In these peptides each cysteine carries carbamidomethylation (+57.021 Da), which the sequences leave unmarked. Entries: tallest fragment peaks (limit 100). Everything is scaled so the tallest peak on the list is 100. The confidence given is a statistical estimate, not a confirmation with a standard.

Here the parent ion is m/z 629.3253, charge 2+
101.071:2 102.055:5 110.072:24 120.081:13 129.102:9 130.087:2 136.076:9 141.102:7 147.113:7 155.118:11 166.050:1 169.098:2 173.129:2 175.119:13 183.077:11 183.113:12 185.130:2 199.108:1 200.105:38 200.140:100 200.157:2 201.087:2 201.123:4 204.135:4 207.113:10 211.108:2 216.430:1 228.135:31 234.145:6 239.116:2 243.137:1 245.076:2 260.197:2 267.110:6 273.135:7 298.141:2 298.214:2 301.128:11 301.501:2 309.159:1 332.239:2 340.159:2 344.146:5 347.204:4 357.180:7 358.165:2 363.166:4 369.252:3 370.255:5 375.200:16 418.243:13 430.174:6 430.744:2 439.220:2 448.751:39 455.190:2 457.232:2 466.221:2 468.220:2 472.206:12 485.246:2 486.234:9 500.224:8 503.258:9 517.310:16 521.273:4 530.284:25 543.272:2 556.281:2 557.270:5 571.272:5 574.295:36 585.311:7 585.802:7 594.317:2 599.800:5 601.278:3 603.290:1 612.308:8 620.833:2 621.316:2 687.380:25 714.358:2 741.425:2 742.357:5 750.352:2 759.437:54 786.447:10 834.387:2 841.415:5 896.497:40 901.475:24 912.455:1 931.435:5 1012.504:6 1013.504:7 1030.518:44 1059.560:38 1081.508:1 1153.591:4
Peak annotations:
mz,ion
147.113,y1
204.135,y2
375.200,y4
503.258,y5
574.295,y6
687.380,y7
786.447,y8
901.475,y9
1030.518,y10
228.135,b2
357.180,b3
472.206,b4
571.272,b5
129.102,y1-H2O
130.087,y1-NH3
486.234,y5-NH3
557.270,y6-NH3
1012.504,y10-H2O
211.108,b2-NH3
200.140,a2
344.146,int EDV
457.232,int IEDV
101.071,imm. Q
102.055,imm. E
1013.504,y10-H2O 13C
Potential peptides: {"NIEDVIAQGNGK": "high, 99%"}
Elemental formula: C52H88N16O20
Precursor mass error: -0.0 ppm
Intensity explained: 41%
Protein's organism: Gallus gallus
Residues whose order the peaks leave open: N1-I2, G9-N10

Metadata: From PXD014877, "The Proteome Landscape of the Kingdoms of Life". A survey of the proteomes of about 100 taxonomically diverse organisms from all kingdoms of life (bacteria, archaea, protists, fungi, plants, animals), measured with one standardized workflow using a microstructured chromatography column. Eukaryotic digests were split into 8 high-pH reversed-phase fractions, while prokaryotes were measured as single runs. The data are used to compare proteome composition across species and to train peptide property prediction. The sample: organism: Gallus gallus; fraction: high-pH fraction 7. Protein digestion was performed with trypsin. The fragmentation method was HCD, and the measurements were made on Q Exactive.